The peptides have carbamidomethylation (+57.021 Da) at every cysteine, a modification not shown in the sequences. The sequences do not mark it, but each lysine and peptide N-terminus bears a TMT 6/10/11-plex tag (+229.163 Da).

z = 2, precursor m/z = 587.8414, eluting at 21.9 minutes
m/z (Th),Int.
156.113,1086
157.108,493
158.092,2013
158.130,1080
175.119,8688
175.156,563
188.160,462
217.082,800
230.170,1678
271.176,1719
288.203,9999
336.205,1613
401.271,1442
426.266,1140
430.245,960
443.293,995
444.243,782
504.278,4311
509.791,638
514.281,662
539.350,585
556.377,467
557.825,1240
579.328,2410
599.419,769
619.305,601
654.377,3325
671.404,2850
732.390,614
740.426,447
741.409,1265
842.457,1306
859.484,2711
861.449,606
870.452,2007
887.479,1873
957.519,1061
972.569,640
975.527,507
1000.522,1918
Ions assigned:
175.119: y1 +R
288.203: y2 +L
504.278: y4 +SE
619.305: y5 +D
732.390: y6 +L
443.293: b2 +GR
556.377: b3 +L
671.404: b4 +D
336.205: b4^2
887.479: b6 +SE
444.243: b6^2
157.108: y1-18
158.092: y1-17
271.176: y2-17
426.266: b2-17
539.350: b3-17
654.377: b4-17
740.426: b5-18
741.409: b5-17
870.452: b6-17
859.484: a6
579.328: parent-17^2
217.082: internal SE
230.170: tag ion
Sequence: GRLDSELR - almost certain
Mods: only the fixed ones; Formula: C46[13C]4H88N15[15N]O16; Precursor mass error: +1.2 ppm; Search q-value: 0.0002; Order not fixed by the main ion series: G1-R2, S5-E6

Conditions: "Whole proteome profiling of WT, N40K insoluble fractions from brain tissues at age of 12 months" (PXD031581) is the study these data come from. The sample comes from Mus musculus. Sample conditions: run type: fraction series; material: hippocampus; time: 12 months of age; extract: RIPA-insoluble fraction (8 M urea, 2% SDS); tmt mix: wild type and N40K transgenic; fraction: 30. For digestion, trypsin was used. Which instrument and fragmentation? Q Exactive HF and HCD.